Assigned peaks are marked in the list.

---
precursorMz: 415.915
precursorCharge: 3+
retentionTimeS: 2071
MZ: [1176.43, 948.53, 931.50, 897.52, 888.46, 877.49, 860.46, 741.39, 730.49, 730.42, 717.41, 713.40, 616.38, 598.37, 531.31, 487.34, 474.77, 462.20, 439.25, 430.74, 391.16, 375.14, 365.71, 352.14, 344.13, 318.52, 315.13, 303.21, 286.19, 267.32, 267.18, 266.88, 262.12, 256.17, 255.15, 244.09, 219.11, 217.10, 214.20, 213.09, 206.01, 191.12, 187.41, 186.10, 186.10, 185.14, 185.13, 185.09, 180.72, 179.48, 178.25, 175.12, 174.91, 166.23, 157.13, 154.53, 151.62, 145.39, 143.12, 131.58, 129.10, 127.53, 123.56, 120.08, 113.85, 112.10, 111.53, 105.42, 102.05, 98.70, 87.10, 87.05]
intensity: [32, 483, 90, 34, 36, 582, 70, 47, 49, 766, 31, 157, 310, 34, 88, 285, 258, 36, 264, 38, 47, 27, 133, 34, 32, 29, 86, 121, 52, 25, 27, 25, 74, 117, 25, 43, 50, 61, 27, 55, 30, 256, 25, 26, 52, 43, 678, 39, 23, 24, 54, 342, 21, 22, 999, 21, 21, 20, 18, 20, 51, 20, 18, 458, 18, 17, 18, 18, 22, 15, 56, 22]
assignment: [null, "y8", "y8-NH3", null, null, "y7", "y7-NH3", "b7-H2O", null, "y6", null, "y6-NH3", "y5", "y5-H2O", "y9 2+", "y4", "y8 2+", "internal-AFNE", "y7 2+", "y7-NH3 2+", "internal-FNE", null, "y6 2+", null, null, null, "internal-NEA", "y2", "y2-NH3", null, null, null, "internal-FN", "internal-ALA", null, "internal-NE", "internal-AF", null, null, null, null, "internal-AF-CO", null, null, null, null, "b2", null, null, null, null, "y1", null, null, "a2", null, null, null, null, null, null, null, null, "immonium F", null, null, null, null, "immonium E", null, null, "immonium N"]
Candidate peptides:
1. IALAFNEAIKR [confident]
Mods: none
Chemical formula: C57H96N16O15
Theoretical neutral mass: 1244.7241 Da
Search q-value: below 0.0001
Protein match: Urocanate hydratase (hutU, A0A2A6EE48)
Stretches of unproven order: I1-A2, A8-I9

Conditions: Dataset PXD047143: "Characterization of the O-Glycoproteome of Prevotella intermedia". organism=Prevotella intermedia ATCC 25611 = DSM 20706. Experimental condition: strain: ATCC 25611. Enzymatic digestion was performed using trypsin. Spectrometer: Orbitrap Fusion Lumos.